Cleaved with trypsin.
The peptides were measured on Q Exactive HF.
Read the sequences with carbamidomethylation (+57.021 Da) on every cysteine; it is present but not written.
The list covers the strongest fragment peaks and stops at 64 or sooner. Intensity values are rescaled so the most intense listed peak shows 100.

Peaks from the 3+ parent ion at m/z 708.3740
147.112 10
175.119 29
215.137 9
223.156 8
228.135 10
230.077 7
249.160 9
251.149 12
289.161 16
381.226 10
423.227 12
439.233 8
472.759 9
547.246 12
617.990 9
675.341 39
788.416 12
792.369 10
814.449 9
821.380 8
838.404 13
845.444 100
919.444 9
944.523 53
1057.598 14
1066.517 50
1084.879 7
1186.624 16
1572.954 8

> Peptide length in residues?
19 residues.

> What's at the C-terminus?
That is arginine (R).

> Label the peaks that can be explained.
| m/z | ion |
|---|---|
| 175.12 | y1 |
| 289.16 | y2 |
| 547.25 | y4 |
| 675.34 | y5 |
| 788.42 | y6 |
| 845.44 | y7 |
| 423.23 | y7^2 |
| 944.52 | y8 |
| 472.76 | y8^2 |
| 1057.60 | y9 |
| 1186.62 | y10 |
| 617.99 | y16^3 |
| 838.40 | b8 |
| 1066.52 | b10 |
| 821.38 | b8-17 |
| 215.14 | internal TL |
| 223.16 | internal LH-28 |
| 228.14 | internal LN |
| 230.08 | internal ND |
| 251.15 | internal LH |

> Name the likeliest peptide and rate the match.
GTLHLNDSVEIVGIKEENR
Confidence: 0.99